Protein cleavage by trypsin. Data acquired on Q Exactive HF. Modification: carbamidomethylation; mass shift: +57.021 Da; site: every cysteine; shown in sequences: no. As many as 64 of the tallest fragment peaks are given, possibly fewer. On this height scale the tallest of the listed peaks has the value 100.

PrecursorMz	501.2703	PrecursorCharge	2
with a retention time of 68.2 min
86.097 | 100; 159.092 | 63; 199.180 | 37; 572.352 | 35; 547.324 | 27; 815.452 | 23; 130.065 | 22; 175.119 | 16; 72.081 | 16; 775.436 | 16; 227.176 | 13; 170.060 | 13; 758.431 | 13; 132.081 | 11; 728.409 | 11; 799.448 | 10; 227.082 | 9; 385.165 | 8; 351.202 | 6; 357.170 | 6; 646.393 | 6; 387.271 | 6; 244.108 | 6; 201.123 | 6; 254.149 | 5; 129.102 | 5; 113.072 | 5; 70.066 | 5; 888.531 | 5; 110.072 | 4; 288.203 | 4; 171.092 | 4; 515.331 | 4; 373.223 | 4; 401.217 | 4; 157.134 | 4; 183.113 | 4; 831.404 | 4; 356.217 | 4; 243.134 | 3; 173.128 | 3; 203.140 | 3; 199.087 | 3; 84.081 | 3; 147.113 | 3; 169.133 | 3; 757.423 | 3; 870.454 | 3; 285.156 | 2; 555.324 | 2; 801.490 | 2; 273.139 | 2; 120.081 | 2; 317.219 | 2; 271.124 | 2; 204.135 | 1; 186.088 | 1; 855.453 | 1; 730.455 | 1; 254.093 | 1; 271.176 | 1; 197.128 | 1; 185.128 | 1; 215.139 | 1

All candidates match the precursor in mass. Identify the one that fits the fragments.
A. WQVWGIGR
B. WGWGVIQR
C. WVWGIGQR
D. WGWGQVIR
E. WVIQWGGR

WGWGQVIR, listed as D. Matches among the b and y ions: 2 for A, 6 for B, 2 for C, 8 for D and 2 for E.

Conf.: 99%
Fragment matches: y1 (175.119), y2 (288.203), y3 (387.271), y4 (515.331), y5 (572.352), y6 (758.431), y7 (815.452), b2 (244.108), y2-NH3 (271.176), y5-NH3 (555.324), internal GQ (186.088), internal GQV (285.156), immonium V (72.081), immonium L/I (86.097), immonium W (159.092)
Probable co-eluting peptide: LLEVPVGFK/2 at m/z 501.31, with y1 (147.113), b2 (227.176), y3 (351.202), b3 (356.217), y5 (547.324), y6 (646.393), y7 (775.436)